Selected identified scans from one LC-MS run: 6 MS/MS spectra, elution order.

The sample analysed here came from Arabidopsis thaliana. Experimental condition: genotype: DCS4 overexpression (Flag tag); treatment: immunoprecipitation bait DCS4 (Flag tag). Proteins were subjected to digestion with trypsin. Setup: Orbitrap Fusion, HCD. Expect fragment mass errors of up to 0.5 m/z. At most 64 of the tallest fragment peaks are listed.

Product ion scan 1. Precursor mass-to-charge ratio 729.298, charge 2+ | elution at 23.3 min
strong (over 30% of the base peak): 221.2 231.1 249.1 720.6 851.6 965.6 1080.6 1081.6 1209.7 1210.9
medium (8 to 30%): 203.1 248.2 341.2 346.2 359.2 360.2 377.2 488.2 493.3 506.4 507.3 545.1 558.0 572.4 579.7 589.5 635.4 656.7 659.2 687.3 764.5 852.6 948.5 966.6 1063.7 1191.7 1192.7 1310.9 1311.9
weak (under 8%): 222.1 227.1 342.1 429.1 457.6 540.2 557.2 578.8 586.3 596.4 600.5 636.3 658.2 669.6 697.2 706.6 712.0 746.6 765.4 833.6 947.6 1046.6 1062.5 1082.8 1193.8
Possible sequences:
  FTEDNSEEEETK: confident
Elemental formula: C59H88N14O29
Fragment matches:
248.2 → y2
377.2 → y3
506.4 → y4
635.4 → y5
764.5 → y6
851.6 → y7
965.6 → y8
1080.6 → y9
1209.7 → y10
1310.9 → y11
249.1 → b2
493.3 → b4
359.2 → y3-H2O
746.6 → y6-H2O
833.6 → y7-H2O
947.6 → y8-H2O
948.5 → y8-NH3
1062.5 → y9-H2O
1191.7 → y10-H2O
360.2 → b3-H2O
589.5 → b5-H2O
221.2 → a2
1063.7 → b9-H2O or y9-NH3
720.6 → parent-H2O^2
507.3 → y4 isotope
636.3 → y5 isotope
765.4 → y6 isotope
852.6 → y7 isotope
966.6 → y8 isotope
1210.9 → y10 isotope
1311.9 → y11 isotope

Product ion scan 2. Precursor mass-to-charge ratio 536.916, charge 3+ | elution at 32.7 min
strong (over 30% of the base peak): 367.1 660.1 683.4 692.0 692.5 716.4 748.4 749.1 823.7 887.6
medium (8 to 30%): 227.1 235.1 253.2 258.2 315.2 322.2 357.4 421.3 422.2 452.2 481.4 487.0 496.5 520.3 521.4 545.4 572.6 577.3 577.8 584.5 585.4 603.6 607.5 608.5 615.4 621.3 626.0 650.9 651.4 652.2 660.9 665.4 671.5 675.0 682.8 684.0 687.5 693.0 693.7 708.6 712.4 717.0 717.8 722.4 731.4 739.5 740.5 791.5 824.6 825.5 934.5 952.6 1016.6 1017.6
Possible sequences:
  LLNDHETDSYVM(ox)R: confident
Elemental formula: C67H105N19O25S
Fragment matches:
322.2 → y2
421.3 → y3
584.5 → y4
671.5 → y5
887.6 → y7
1016.6 → y8
577.8 → y9^2
692.0 → y11^2
748.4 → y12^2
722.4 → b6
823.7 → b7
422.2 → y3 isotope
824.6 → b7 isotope
1017.6 → y8 isotope

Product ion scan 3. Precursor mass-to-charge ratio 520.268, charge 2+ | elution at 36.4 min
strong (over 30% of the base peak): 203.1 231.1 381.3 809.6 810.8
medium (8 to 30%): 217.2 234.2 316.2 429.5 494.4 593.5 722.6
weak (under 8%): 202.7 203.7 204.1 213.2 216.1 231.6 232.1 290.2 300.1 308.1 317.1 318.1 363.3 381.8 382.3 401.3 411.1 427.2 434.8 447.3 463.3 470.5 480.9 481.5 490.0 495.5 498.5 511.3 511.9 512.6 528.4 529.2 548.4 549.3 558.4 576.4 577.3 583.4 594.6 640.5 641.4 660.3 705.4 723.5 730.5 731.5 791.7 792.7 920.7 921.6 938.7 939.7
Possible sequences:
  TESEVIFSK: confident
Elemental formula: C46H74N10O17
Fragment matches:
234.2 → y2
381.3 → y3
494.4 → y4
593.5 → y5
722.6 → y6
809.6 → y7
938.7 → y8
231.1 → b2
447.3 → b4
217.2 → y2-NH3
363.3 → y3-H2O
920.7 → y8-H2O
213.2 → b2-H2O
300.1 → b3-H2O
429.5 → b4-H2O
528.4 → b5-H2O
203.1 → a2
290.2 → a3
495.5 → y4 isotope
594.6 → y5 isotope
723.5 → y6 isotope
810.8 → y7 isotope
939.7 → y8 isotope

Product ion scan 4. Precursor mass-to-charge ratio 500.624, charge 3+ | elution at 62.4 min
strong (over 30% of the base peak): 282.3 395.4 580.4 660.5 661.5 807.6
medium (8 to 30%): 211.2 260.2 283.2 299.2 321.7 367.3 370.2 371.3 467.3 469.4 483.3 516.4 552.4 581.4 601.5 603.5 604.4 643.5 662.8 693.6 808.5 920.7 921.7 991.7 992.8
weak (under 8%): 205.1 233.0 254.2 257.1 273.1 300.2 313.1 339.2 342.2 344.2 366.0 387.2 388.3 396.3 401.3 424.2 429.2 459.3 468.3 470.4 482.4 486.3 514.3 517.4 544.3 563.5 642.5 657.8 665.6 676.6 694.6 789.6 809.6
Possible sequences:
  GQIPIALFGSGAQIK: confident
Elemental formula: C69H114N18O19
Fragment matches:
260.2 → y2
388.3 → y3
459.3 → y4
516.4 → y5
603.5 → y6
660.5 → y7
807.6 → y8
920.7 → y9
991.7 → y10
601.5 → y12^2
299.2 → b3
580.4 → b6
693.6 → b7
642.5 → y7-H2O
643.5 → y7-NH3
395.4 → y8-H2O^2
282.3 → b3-NH3
563.5 → b6-NH3
552.4 → a6
517.4 → y5 isotope
604.4 → y6 isotope
661.5 → y7 isotope
694.6 → b7 isotope
808.5 → y8 isotope
921.7 → y9 isotope
992.8 → y10 isotope

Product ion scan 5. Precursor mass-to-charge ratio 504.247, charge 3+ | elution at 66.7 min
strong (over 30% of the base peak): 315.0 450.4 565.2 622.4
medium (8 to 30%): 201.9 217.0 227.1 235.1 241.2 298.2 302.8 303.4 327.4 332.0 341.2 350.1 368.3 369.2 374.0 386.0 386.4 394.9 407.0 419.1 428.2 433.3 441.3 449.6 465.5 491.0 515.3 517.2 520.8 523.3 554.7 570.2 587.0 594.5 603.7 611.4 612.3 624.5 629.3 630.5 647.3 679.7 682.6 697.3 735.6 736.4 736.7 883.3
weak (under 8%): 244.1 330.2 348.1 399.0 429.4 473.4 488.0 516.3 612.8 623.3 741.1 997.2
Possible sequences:
  SNLAQDFLGDFGAR: confident
Elemental formula: C66H99N19O22
Taxon: Arabidopsis thaliana
Fragment matches:
303.4 → y3
450.4 → y4
565.2 → y5
622.4 → y6
368.3 → y7^2
201.9 → b2
315.0 → b3
386.0 → b4
629.3 → b6
298.2 → b3-NH3
624.5 → b12-H2O^2
623.3 → y6 isotope

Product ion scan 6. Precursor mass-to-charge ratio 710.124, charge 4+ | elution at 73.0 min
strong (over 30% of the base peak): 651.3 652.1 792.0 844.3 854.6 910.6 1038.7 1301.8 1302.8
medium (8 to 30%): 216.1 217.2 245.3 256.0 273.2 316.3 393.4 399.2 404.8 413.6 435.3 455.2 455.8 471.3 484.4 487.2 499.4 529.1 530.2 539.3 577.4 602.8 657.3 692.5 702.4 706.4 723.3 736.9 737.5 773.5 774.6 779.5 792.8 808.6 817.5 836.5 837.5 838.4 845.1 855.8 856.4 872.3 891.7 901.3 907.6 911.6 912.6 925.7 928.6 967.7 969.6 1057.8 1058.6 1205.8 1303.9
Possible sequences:
  INHLASSMIALSQGIPFFHAGDEILR: fairly confident
Elemental formula: C128H201N35O36S
Fragment matches:
702.4 → y6
773.5 → y7
910.6 → y8
1057.8 → y9
1301.8 → y11
651.3 → y11^2
844.3 → y15^2
854.6 → b8
967.7 → b9
484.4 → b9^2
1038.7 → b10
817.5 → b16^2
836.5 → b8-H2O
808.6 → b16-H2O^2
774.6 → y7 isotope
837.5 → b8-H2O isotope
855.8 → b8 isotope
911.6 → y8 isotope
1302.8 → y11 isotope